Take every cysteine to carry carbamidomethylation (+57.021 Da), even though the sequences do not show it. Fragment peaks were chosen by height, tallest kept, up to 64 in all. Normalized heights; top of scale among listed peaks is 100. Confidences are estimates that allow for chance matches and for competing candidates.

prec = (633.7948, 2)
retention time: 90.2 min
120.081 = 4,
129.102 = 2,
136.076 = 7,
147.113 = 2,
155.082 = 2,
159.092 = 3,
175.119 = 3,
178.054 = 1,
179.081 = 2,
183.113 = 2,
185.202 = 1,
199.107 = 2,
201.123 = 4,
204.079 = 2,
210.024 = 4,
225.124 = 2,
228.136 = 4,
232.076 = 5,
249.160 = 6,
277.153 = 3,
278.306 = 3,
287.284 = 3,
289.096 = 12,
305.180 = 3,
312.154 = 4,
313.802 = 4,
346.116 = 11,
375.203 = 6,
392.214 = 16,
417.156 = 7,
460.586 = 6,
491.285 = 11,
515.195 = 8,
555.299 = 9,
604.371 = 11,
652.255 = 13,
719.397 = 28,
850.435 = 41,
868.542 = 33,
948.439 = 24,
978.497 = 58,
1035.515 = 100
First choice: (carb)-GMGGAMDLVSSAK
Certainty: high
Also possible: none
Modified residues: carbamylation on the N-terminus; Formula: C50H87N15O19S2; Theoretical neutral mass: 1265.5744 Da; Backbone bonds with an ion: 10 of 12; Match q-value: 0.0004; Organism: Homo sapiens; Observed mass: 1265.575 Da
Fragment ions: 129.102 = y1-H2O, 147.113 = y1, 201.123 = y2-NH3, 204.079 = a2, 232.076 = b2, 289.096 = b3, 305.180 = y3, 346.116 = b4, 392.214 = y4, 417.156 = b5, 491.285 = y5, 604.371 = y6, 719.397 = y7, 850.435 = y8, 978.497 = y10, 1035.515 = y11

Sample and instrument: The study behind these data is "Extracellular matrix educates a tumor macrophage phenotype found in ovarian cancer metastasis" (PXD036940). organism=Homo sapiens. Decellularized tissue sections; ECM enriched, solubilized in 8 M urea, reduced, alkylated, Lys-C and trypsin digested; label-free nanoUPLC-MS/MS (Orbitrap), Mascot search. Sample conditions: clinical group: ovarian cancer metastasis; extract: ECM enrichment, urea solubilization, trypsin digest. Peptides were generated by digestion with trypsin. The data come from Q Exactive.